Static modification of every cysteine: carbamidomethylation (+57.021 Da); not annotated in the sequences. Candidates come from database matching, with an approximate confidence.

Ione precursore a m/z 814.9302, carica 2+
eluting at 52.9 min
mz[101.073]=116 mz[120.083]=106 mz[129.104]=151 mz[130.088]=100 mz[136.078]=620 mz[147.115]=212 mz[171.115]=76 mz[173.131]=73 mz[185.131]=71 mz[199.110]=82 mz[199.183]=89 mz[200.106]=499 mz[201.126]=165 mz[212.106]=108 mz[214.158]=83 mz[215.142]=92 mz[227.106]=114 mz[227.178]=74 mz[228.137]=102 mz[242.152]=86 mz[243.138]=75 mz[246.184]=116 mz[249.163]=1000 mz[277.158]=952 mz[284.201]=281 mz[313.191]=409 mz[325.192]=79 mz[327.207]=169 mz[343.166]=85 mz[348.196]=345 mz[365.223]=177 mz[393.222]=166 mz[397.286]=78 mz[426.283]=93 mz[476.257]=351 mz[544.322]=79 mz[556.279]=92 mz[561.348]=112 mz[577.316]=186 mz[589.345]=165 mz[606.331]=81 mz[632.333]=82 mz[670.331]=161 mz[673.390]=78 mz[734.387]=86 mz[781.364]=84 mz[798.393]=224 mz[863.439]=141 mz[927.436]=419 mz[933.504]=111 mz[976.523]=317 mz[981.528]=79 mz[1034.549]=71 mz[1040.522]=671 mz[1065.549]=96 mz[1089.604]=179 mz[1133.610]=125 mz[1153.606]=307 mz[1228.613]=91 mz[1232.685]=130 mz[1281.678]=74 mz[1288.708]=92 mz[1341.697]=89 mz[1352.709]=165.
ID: YLAQILEQNYM(ox)VK, probability 99%
Modifications: oxidation on M11; Calculated monoisotopic mass: 1627.8280 Da; Error: +11.0 ppm; Precursor neutral mass: 1627.846 Da; Residues whose order the peaks leave open: Y1-L2, N9-Y10
Assigned peaks:
mz[101.073]=116 [Q immonium] mz[120.083]=106 [?] mz[129.104]=151 [y_1-H2O] mz[130.088]=100 [y_1-NH3] mz[136.078]=620 [Y immonium] mz[147.115]=212 [y_1] mz[171.115]=76 [?] mz[173.131]=73 [?] mz[185.131]=71 [internal LA] mz[199.110]=82 [?] mz[199.183]=89 [internal IL-CO] mz[200.106]=499 [internal AQ] mz[201.126]=165 [?] mz[212.106]=108 [?] mz[214.158]=83 [internal QI-CO] mz[215.142]=92 [internal LE-CO] mz[227.106]=114 [?] mz[227.178]=74 [internal IL] mz[228.137]=102 [?] mz[242.152]=86 [internal QI] mz[243.138]=75 [internal LE] mz[246.184]=116 [y_2] mz[249.163]=1000 [a_2] mz[277.158]=952 [b_2] mz[284.201]=281 [?] mz[313.191]=409 [internal LAQ] mz[325.192]=79 [?] mz[327.207]=169 [?] mz[343.166]=85 [?] mz[348.196]=345 [b_3] mz[365.223]=177 [?] mz[393.222]=166 [y_3] mz[397.286]=78 [?] mz[426.283]=93 [?] mz[476.257]=351 [b_4] mz[544.322]=79 [?] mz[556.279]=92 [?] mz[561.348]=112 [a_5] mz[577.316]=186 [?] mz[589.345]=165 [b_5] mz[606.331]=81 [y_5-CH4SO] mz[632.333]=82 [y_10-H2O²⁺] mz[670.331]=161 [y_5] mz[673.390]=78 [?] mz[734.387]=86 [?] mz[781.364]=84 [y_6-NH3] mz[798.393]=224 [y_6] mz[863.439]=141 [y_7-CH4SO] mz[927.436]=419 [y_7] mz[933.504]=111 [?] mz[976.523]=317 [y_8-CH4SO] mz[981.528]=79 [?] mz[1034.549]=71 [?] mz[1040.522]=671 [y_8] mz[1065.549]=96 [?] mz[1089.604]=179 [y_9-CH4SO] mz[1133.610]=125 [?] mz[1153.606]=307 [y_9] mz[1228.613]=91 [?] mz[1232.685]=130 [?] mz[1281.678]=74 [y_10] mz[1288.708]=92 [y_11-CH4SO] mz[1341.697]=89 [?] mz[1352.709]=165 [y_11].

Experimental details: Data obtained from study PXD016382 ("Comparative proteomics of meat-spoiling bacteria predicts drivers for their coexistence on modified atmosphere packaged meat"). Conditions of this sample: material: bacterial cells; medium: meat simulation medium; time: exponential growth phase. The proteins underwent trypsin digestion. For these measurements the instrument was Q Exactive HF-X and fragmentation was done by HCD.